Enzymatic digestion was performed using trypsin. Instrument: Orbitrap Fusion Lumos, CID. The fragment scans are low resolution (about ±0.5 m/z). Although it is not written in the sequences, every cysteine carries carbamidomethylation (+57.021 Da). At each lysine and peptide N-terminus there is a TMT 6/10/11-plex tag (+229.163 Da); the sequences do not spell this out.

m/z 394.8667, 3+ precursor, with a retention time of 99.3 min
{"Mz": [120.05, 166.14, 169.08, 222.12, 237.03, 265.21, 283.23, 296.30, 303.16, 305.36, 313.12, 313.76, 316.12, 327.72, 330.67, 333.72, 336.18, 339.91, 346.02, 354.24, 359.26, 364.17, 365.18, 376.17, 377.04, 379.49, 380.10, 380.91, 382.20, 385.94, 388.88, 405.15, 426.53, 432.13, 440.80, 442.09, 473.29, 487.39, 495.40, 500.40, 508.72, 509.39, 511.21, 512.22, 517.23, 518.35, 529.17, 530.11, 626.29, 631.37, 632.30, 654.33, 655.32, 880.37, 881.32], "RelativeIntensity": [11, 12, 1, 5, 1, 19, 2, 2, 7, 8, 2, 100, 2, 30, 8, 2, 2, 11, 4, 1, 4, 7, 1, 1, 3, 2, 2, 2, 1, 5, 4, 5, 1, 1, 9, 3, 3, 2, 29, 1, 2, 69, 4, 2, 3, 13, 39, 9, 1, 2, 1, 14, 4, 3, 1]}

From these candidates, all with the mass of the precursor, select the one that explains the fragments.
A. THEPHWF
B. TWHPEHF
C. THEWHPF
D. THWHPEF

B.

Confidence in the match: 99%
Explained peaks: immonium F 120.05, y1 166.14, y4^2 265.21, b3^2 327.72, b6^3 339.91, b5^2 440.80, b6^2 509.39, y4-H2O 511.21, y4-H2O isotope 512.22, b2 517.23, y4 529.17, y4 isotope 530.11, b3 654.33, b3 isotope 655.32, b5 880.37, b5 isotope 881.32